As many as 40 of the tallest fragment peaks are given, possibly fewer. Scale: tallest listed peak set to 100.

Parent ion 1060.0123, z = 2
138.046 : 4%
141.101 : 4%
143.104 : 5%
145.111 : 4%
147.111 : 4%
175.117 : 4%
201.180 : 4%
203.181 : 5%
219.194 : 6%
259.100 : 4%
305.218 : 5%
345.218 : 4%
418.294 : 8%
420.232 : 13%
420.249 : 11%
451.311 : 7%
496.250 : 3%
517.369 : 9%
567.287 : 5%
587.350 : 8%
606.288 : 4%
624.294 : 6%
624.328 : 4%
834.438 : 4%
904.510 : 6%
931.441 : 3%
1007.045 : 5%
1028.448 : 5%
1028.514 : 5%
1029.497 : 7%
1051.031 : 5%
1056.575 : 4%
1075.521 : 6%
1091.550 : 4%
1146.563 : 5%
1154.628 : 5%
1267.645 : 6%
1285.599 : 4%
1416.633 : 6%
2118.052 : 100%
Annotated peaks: y1 at 175.117, b1 at 420.232, prec-H2O^2 at 1051.031, b8 at 1091.550, y13 at 1285.599, y14 at 1416.633
Best hit: [+304.2054]-N[+0.9840]GILMAADMGGSYGSTLR
Chance of being right: 0.65
Neutral mass: 2118.010 Da

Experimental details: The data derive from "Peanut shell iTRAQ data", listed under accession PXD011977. Taxonomy: Arachis hypogaea. The sample: run type: fraction series; material: shell; extract: high-pH reversed-phase peptide fraction; itraq channels: mixed treatment conditions. The digest was prepared with trypsin. Mass spectrometer: TripleTOF 5600.